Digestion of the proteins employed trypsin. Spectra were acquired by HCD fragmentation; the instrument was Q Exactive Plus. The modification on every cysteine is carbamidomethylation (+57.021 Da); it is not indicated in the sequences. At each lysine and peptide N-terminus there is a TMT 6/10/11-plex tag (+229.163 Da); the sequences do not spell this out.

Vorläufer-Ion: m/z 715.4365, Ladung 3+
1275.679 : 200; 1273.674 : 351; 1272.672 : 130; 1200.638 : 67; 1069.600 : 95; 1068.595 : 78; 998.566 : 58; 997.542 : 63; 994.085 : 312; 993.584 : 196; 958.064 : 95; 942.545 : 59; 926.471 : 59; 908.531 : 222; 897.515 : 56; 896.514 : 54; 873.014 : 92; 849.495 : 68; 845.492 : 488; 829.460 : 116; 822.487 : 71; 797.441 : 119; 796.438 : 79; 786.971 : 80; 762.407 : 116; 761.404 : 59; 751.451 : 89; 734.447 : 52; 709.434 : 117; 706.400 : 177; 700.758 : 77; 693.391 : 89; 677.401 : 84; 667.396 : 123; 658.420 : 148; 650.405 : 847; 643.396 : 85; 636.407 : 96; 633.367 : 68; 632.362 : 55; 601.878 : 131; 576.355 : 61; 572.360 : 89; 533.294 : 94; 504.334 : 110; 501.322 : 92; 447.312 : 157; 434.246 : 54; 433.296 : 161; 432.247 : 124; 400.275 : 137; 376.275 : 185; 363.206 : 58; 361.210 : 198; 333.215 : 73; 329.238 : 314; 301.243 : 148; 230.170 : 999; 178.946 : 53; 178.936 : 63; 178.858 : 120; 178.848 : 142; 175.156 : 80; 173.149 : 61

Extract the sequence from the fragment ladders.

Charge 3+ and m/z 715.4365 put the neutral mass of the precursor at 2143.288 Da.

The y ions, taken from the C-terminus, build up from water plus a proton (19.018):
y1 376.275: +357.257 = K(+229.16)
y2 447.312: +71.037 = A
y3 576.355: +129.043 = E
y4 677.401: +101.046 = T
y6 845.492: +168.091 = possibly A + P (order not shown)
Interval from the last y ion to the full peptide (MH+): 1298.80 = an unassigned stretch

Here is the b series, read from the N-terminus and starting from a proton (1.007):
b1 329.238: +328.231 = V with the terminal +229.16
b2 400.275: +71.037 = A
b3 501.322: +101.047 = T
b4 572.360: +71.038 = A
b5 643.396: +71.036 = A
b 829.460: +186.064 = possibly W, or A + D, or E + G (order not shown)
b 942.545: +113.085 = L/I

Joining the ladders at b 942.545 and y 845.492: 357.27 = K(+229.16)

These steps get as far as VATAA<186.064>LK<168.091>TEAK, leaving the gaps open. I and L are not distinguished.

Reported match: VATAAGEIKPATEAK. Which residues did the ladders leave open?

186.064: GE, 186.064 by calculation
168.091: PA, 168.090 by calculation
The peptide's calculated mass is 2143.282 Da.

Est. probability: 0.99
Explained peaks:
m/z 230.170: intact tag
m/z 301.243: a1
m/z 329.238: b1
m/z 376.275: y1
m/z 400.275: b2
m/z 447.312: y2
m/z 501.322: b3
m/z 572.360: b4
m/z 576.355: y3
m/z 601.878: y7²⁺
m/z 643.396: b5
m/z 650.405: b9²⁺
m/z 658.420: y8²⁺
m/z 677.401: y4
m/z 709.434: prec-H2O³⁺
m/z 734.447: b11²⁺
m/z 751.451: y10²⁺
m/z 786.971: y11²⁺
m/z 822.487: y12²⁺
m/z 829.460: b7
m/z 845.492: y6
m/z 849.495: b13²⁺
m/z 873.014: y13²⁺
m/z 908.531: y14²⁺
m/z 942.545: b8